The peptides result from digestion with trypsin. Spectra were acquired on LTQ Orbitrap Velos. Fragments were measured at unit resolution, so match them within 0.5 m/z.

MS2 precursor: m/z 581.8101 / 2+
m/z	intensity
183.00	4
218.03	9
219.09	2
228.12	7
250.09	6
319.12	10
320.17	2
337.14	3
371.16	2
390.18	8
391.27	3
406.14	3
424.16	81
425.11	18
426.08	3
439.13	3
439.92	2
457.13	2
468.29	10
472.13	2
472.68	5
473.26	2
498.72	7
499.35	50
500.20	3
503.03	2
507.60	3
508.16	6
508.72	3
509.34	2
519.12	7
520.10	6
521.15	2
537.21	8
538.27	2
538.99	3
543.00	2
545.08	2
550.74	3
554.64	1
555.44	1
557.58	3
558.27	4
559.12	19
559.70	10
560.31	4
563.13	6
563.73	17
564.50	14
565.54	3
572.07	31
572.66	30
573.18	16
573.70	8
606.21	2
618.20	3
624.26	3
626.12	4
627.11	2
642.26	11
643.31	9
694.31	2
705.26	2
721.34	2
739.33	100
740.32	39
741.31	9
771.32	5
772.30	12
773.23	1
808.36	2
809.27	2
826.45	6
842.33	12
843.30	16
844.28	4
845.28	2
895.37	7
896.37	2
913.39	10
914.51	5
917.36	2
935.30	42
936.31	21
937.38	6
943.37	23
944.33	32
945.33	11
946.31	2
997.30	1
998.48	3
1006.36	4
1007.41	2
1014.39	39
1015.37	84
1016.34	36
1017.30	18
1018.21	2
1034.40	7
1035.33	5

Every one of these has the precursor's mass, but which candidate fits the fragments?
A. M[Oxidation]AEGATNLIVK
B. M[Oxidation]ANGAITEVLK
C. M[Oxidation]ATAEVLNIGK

C: M[Oxidation]ATAEVLNIGK.

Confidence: probable
Peaks accounted for:
y9^2	472.68
y10^2	508.16
p-H2O^2	572.66
y7	772.30
y7 13C	773.23
y8	843.30
y8 13C	844.28
y9	944.33
y9 13C	945.33
y10	1015.37